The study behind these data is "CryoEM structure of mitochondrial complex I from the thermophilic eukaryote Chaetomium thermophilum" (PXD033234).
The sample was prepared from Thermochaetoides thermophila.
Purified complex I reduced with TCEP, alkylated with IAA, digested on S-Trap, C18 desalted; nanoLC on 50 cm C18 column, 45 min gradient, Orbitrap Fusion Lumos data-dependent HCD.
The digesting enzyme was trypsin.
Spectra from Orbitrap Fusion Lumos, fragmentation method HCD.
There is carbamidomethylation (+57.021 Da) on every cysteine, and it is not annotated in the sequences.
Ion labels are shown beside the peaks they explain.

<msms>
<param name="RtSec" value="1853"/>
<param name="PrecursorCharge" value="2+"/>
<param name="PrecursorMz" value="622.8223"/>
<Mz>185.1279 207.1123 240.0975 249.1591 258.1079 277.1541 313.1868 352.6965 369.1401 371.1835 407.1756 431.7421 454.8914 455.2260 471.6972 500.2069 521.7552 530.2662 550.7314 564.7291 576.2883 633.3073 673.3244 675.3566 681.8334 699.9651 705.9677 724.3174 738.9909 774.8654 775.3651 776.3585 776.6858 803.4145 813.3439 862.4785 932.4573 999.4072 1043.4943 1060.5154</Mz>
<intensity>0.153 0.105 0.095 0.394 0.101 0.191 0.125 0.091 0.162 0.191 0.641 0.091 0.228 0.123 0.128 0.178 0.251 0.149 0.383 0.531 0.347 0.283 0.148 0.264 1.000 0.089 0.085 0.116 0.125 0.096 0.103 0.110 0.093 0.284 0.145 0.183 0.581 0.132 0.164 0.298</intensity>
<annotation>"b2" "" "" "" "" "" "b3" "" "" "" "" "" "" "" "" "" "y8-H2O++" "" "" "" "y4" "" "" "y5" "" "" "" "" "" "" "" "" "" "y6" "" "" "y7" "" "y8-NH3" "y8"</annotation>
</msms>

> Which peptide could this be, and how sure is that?
ALQEQVNTWR
Match probability: 99%

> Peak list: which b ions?
b2 and b3.